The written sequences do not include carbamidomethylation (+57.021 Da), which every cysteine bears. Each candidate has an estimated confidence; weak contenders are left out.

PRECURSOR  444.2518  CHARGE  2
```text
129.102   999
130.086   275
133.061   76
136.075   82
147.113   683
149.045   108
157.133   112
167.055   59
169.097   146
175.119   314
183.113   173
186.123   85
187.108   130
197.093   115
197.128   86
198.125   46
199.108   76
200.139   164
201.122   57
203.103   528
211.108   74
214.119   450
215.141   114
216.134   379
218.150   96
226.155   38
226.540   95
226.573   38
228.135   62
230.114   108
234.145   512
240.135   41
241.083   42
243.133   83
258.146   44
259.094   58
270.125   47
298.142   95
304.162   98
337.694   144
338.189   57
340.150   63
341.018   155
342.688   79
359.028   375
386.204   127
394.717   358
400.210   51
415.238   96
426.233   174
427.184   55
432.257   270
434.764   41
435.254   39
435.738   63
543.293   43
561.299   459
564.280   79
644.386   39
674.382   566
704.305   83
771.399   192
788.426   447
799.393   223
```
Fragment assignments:
y1: 175.12
a2: 186.12
b2-NH3: 197.09
b2: 214.12
y2: 304.16
y5^2: 337.69
y6-NH3^2: 386.20
y6^2: 394.72
y3: 432.26
precursor-NH3^2: 435.74
y4-H2O: 543.29
y4: 561.30
y5: 674.38
y6-NH3: 771.40
y6: 788.43
Putative peptide: VNLEKER 99%
Formula: C37H66N12O13
Cleavages seen: 6 of 6
Source protein: histidine kinase (Ferpe_1515, H9UDJ0)
Taxon: Fervidobacterium pennivorans
Residues whose order the peaks leave open: none

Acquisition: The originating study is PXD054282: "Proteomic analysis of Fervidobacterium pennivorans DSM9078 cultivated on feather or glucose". In terms of species, the sample is from Fervidobacterium pennivorans DSM 9078. Experimental condition: strain: DSM 9078; genome: CP003260. Enzyme used for proteolysis: trypsin. Source instrument: Orbitrap Exploris 480.